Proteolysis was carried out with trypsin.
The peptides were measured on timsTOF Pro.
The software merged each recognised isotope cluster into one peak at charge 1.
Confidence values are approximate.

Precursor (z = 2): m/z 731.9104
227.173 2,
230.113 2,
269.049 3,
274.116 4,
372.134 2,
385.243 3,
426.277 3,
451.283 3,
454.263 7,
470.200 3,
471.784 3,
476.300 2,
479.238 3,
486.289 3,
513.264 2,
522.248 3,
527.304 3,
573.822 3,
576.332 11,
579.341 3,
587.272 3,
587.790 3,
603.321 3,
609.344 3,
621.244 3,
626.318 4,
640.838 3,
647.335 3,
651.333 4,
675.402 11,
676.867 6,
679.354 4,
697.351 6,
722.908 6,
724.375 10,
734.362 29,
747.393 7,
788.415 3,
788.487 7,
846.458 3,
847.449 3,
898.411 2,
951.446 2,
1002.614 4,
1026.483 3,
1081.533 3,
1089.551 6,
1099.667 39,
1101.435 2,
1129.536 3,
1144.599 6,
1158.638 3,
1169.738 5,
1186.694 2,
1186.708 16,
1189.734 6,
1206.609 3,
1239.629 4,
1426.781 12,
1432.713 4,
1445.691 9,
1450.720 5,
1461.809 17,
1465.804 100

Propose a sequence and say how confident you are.
1. EFSPK[+86.0368]LVGLTGTK [0.90]

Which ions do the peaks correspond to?
  576.332 y6
  675.402 y7
  722.908 precursor-H2O^2
  788.415 b6
  788.487 y8
  1002.614 y9
  1099.667 y10
  1158.638 b10
  1186.708 y11

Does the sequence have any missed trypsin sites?
None present.

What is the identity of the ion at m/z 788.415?
The peak at m/z 788.415 belongs to b6, i.e. the first 6 residues (EFSPKL), charge 1+.

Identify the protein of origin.
Protein SCO1 homolog, mitochondrial (Sco1, Q5SUC9), residues 202 to 214.